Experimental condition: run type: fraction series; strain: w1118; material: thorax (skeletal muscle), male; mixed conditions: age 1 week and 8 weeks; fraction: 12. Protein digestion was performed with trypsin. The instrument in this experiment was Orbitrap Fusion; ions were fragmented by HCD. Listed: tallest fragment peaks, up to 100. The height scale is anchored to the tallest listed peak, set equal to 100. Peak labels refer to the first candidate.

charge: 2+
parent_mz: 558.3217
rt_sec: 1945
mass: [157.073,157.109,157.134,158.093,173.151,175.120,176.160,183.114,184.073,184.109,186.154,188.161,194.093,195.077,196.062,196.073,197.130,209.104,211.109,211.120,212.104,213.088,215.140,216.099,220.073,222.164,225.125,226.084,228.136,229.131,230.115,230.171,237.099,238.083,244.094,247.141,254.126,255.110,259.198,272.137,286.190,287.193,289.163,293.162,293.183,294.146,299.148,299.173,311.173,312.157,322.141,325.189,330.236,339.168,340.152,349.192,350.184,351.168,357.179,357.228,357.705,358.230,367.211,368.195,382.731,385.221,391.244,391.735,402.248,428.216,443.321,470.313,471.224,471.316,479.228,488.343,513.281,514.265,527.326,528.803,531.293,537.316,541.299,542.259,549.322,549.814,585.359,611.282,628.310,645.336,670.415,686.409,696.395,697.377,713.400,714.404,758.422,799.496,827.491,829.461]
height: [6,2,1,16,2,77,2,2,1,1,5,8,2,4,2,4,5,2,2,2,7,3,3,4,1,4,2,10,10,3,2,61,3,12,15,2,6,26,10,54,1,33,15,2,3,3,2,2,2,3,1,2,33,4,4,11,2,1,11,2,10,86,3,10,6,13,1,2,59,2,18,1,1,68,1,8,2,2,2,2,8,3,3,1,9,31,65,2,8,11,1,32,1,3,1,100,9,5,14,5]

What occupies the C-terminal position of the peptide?
Arginine, i.e. R.

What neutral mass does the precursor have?
Neutral mass = 2 × (m/z − 1.00728) = 1114.629 Da.

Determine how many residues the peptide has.
8 amino acid residues.

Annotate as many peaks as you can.
157.109 (y1-18), 158.093 (y1-17), 175.120 (y1), 216.099 (int(NE-28)), 226.084 (int(NE-18)), 228.136 (int(IN)), 230.171 (cleaved tag), 244.094 (int(NE)), 259.198 (a1), 272.137 (y2-17), 287.193 (b1), 289.163 (y2), 299.173 (int(AIN)), 330.236 (a2), 339.168 (int(INE-18)), 357.179 (int(INE)), 358.230 (b2), 385.221 (y3-17), 402.248 (y3), 428.216 (int(AINE)), 443.321 (a3), 471.224 (int(NELN)), 471.316 (b3), 513.281 (y4-18), 514.265 (y4-17), 531.293 (y4), 549.322 (precursor-18^2+), 549.814 (precursor-17^2+), 585.359 (b4), 628.310 (y5-17), 645.336 (y5), 686.409 (a5), 696.395 (b5-18), 697.377 (b5-17), 714.404 (b5), 758.422 (y6), 799.496 (a6), 827.491 (b6), 829.461 (y7)

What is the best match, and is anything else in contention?
(tmt)-GAINELNR - firm

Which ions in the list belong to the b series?
b1, b2, b3, b4, b5 and b6.

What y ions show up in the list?
y1, y2, y3, y4, y5, y6 and y7.

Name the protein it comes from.
Paramyosin, long form (Prm, P35415), residues 443 to 450.